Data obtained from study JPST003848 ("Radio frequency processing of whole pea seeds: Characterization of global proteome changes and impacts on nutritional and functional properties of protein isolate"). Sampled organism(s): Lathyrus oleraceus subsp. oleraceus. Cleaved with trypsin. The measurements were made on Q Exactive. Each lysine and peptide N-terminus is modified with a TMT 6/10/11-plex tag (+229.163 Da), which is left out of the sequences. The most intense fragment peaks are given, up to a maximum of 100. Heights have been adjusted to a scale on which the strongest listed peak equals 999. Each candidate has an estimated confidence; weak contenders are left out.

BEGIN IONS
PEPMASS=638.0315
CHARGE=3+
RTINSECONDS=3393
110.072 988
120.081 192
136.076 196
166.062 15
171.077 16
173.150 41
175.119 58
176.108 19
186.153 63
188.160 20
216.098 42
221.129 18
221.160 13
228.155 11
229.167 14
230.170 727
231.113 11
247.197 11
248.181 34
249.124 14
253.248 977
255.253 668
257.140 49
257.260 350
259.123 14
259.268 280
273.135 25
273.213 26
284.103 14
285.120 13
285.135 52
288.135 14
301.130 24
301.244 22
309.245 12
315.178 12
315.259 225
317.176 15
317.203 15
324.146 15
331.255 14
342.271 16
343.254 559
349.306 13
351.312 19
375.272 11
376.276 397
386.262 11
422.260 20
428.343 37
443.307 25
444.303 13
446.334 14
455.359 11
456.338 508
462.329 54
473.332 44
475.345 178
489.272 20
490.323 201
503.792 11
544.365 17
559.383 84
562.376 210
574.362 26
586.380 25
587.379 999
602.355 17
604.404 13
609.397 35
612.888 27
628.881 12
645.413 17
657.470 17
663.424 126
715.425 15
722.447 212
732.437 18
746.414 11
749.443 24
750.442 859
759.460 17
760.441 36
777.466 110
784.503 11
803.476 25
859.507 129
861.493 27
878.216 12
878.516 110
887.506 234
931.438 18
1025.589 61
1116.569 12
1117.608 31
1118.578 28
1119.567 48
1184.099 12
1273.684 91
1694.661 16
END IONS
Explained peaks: 110.072 (imm. H), 120.081 (imm. F), 136.076 (imm. Y), 216.098 (int. TN), 221.129 (int. FT-CO), 230.170 (cleaved tag), 231.113 (int. FT-H2O), 249.124 (int. FT), 257.140 (int. HF-CO), 273.135 (int. YH-CO), 285.135 (int. HF), 301.130 (int. YH), 315.259 (a(1)), 343.254 (b(1)), 376.276 (y(1)), 428.343 (a(2)), 456.338 (b(2)), 475.345 (y(2)), 544.365 (y(3)-H2O), 559.383 (a(3)), 562.376 (y(3)), 587.379 (b(3)), 645.413 (y(4)-H2O), 663.424 (y(4)), 722.447 (a(4)), 732.437 (b(4)-H2O), 750.442 (b(4)), 759.460 (y(5)-H2O), 760.441 (y(5)-NH3), 777.466 (y(5)), 859.507 (a(5)), 861.493 (y(6)-NH3), 878.516 (y(6)), 887.506 (b(5)), 1025.589 (y(7)), 1117.608 (b(7)-H2O)
Proposed peptide: LLMYHFTNTSVK - confident
Calculated mass: 1911.0694 Da; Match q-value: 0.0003; Observed mass: 1911.073 Da; Stretches of unproven order: none